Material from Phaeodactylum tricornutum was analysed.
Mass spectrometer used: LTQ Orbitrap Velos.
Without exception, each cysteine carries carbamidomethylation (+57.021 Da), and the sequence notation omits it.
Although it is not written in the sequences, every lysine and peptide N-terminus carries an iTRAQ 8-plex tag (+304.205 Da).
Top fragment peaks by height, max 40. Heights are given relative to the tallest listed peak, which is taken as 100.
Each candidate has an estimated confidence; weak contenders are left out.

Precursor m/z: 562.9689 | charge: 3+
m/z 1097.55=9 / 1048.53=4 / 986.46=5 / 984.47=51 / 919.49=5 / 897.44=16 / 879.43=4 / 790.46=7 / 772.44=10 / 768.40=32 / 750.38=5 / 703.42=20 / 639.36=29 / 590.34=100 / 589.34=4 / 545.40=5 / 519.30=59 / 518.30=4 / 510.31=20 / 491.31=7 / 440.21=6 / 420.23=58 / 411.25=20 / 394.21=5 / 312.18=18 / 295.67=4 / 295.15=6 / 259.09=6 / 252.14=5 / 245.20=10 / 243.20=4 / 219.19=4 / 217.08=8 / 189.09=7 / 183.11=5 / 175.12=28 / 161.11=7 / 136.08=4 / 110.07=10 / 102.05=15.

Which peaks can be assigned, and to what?
175.12 (y1), 312.18 (y2), 411.25 (y3), 510.31 (y4), 639.36 (y5), 768.40 (y6), 897.44 (y7), 984.47 (y8), 1097.55 (y9), 420.23 (b1), 519.30 (b2), 590.34 (b3), 703.42 (b4), 790.46 (b5), 919.49 (b6), 1048.53 (b7), 295.15 (y2-NH3), 394.21 (y3-NH3), 750.38 (y6-H2O), 879.43 (y7-H2O), 440.21 (y7-H2O(2+)), 772.44 (b5-H2O), 491.31 (a2), 189.09 (int(SE-CO)), 217.08 (int(SE)), 259.09 (int(EE)), 102.05 (immonium E), 110.07 (immonium H)

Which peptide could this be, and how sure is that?
DVALSEEEVVHR, probability 0.99

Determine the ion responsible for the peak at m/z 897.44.
Ion: y7. m/z: 897.44. Corresponds to the last 7 residues (EEEVVHR), charge 1+.

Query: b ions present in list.
b1, b2, b3, b4, b5, b6 and b7.

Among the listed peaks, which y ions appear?
y1, y2, y3, y4, y5, y6, y7, y8 and y9.

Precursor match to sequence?
Calc. m/z 562.9703, error -2.5 ppm.